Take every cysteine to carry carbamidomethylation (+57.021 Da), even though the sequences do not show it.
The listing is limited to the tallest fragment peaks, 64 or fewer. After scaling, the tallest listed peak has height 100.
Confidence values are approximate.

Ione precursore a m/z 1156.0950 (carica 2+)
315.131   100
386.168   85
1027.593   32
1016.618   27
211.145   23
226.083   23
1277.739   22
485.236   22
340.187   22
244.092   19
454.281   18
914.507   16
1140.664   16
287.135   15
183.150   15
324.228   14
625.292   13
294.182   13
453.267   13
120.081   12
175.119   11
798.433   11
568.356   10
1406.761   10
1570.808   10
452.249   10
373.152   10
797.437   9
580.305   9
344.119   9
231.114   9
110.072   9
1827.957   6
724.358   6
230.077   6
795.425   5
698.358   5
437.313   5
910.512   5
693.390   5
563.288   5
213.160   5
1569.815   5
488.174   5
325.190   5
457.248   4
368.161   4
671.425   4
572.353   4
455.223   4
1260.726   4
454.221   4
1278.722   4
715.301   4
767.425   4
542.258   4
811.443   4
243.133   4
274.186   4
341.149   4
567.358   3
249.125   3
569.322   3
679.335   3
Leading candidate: (ac)-SNAAVGTVYEHIINEVINAVR
How sure: high
PTMs: acetylation on the N-terminus | Formula: C101H163N29O33 | Calculated monoisotopic mass: 2310.1968 Da | Bonds covered: 13 of 20 | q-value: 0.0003 | Protein: Transcription initiation factor IIA large subunit (NCU02615, Q7SG05) | Residues: 2-22 | Order taken from the database: S1-N2, T7-E10, N14-E15, I17-A19
Peak annotations: 315.131 (b3); 386.168 (b4); 1027.593 (y9); 226.083 (b2-H2O); 1277.739 (y11); 485.236 (b5); 244.092 (b2); 914.507 (y8); 1140.664 (y10); 287.135 (a3); 625.292 (b7-H2O); 175.119 (y1); 110.072 (Imm-H); 724.358 (b8-H2O); 213.160 (internal-VI); 368.161 (b4-H2O); 671.425 (y6); 572.353 (y5); 542.258 (b6); 274.186 (y2)

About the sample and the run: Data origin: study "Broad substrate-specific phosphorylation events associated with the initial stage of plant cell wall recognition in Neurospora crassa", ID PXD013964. Sample source (organism): Neurospora crassa. Sample details: strain: FGSC 2489; genotype: wild type; medium: Vogel's salts, pre-grown on 2% sucrose; treatment: cellobiose; dose: 0.5%; time: 2 minute. Digested with trypsin. The experiment used Q Exactive as its mass spectrometer.